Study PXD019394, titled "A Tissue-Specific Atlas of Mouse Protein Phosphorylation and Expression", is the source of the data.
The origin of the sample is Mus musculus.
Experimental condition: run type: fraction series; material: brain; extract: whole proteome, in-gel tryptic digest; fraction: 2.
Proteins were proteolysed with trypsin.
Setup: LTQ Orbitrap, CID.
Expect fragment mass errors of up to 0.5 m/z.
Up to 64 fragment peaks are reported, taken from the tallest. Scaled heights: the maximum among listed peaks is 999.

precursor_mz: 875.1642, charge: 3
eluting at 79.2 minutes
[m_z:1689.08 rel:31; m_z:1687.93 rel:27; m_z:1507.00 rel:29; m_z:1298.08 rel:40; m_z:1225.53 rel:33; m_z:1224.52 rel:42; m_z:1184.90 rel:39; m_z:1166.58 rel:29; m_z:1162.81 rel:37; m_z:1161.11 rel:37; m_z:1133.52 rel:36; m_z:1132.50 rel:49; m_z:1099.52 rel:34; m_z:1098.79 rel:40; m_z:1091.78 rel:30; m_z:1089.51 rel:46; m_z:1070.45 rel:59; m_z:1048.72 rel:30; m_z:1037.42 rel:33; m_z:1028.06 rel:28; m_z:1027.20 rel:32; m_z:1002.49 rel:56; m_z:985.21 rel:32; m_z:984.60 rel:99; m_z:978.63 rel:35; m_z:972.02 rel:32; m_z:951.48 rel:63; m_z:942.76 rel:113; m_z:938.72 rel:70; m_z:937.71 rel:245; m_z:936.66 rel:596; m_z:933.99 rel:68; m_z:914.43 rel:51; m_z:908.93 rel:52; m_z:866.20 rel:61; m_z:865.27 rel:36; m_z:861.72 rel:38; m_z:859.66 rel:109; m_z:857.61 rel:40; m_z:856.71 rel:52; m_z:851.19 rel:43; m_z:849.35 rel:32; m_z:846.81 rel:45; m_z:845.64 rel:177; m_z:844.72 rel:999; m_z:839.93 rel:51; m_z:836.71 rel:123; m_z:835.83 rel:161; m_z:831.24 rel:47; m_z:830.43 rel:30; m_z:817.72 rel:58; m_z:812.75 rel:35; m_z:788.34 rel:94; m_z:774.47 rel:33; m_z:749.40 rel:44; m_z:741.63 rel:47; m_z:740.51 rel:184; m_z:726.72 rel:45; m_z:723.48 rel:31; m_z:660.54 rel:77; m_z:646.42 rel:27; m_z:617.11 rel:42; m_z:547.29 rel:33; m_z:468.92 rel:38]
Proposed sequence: WLAEVSHLPLSGLGNIPVPLQQVR
Match probability: 90%
Next best: none in contention
Mods: none
Formula: C121H195N33O32
Monoisotopic mass: 2622.4646 Da
Mass error: +2.4 ppm
Matched intensity: 44%
Bonds covered: 3 of 23
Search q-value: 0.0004
Organism: Mus musculus
Fragment ions: {"y6-NH3": 723.48, "y6": 740.51, "y6 isotope": 741.63, "b15++": 788.34, "b16-H2O++ or y16-H2O++": 835.83, "y16++ or b16++": 844.72, "y8 or b8": 936.66, "b18++": 942.76, "y22++": 1162.81}